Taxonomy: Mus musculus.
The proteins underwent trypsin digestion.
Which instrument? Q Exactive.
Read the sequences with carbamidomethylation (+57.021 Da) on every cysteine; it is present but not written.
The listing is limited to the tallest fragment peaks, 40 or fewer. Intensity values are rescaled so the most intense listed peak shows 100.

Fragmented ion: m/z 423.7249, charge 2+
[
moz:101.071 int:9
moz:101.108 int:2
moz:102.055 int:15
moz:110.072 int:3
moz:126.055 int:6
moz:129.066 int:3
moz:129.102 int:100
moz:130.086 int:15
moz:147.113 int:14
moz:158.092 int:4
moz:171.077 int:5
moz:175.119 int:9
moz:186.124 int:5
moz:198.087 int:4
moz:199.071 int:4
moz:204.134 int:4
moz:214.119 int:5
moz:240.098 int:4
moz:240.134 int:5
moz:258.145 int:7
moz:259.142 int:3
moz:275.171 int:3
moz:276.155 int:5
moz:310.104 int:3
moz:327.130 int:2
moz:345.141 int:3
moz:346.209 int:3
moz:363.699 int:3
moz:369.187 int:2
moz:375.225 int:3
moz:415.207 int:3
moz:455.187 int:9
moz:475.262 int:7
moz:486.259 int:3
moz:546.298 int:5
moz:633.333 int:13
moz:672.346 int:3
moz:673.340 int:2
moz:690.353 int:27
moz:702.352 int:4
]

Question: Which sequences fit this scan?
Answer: AAASRNEK
P(correct): 0.95

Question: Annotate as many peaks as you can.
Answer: 101.11: imm K | 102.06: imm E | 129.10: y(1)-18 | 130.09: y(1)-17 | 147.11: y(1) | 186.12: a(3) | 214.12: b(3) | 258.15: y(2)-18 | 276.16: y(2) | 415.21: prec-17(2+) | 546.30: y(4) | 633.33: y(5)

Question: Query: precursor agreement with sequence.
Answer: Error -0.3 ppm vs. calculated m/z 423.7250.

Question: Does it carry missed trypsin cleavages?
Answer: missed=1; after R5.